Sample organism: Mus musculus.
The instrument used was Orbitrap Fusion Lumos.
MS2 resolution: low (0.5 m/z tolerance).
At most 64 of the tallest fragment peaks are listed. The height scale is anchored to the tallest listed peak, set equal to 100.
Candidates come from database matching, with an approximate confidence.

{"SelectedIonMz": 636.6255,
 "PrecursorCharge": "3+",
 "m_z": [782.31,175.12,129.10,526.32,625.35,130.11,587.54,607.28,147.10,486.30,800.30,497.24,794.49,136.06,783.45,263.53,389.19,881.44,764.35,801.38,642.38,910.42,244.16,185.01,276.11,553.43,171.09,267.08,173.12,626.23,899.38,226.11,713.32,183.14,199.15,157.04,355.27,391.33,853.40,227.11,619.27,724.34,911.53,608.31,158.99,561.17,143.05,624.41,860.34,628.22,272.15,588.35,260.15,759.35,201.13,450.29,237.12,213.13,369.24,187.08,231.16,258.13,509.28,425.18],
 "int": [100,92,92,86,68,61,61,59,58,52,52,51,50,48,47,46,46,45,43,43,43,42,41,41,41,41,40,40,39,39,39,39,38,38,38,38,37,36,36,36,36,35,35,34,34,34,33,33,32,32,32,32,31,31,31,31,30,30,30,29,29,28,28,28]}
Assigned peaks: {"y_1-18": 129.10, "y_1": 147.10, "y_2": 260.15, "b_2": 267.08, "y_3": 389.19, "b_8^2": 450.29, "y_4": 486.30, "b_4": 497.24, "b_12^2": 628.22, "b_6": 713.32, "b_7": 800.30, "y_7": 853.40, "b_16^2": 881.44, "b_8": 899.38, "y_8": 910.42}
Proposed peptide: HETEESSVVGLSS[+79.9663]PELK (confidence 85%); alternatively HETEESSVVGLS[+79.9663]SPELK (confidence 10%)
Localization is not certain.
Modifications: phosphorylation on S13
Chemical formula: C77H127N20O34P
Protein: Protein FAM135A (Fam135a, Q6NS59)
Residues: 442-458
Species: Mus musculus
Order not shown by the fragments: H1-E2, T3-E4, E5-S6, L11-S12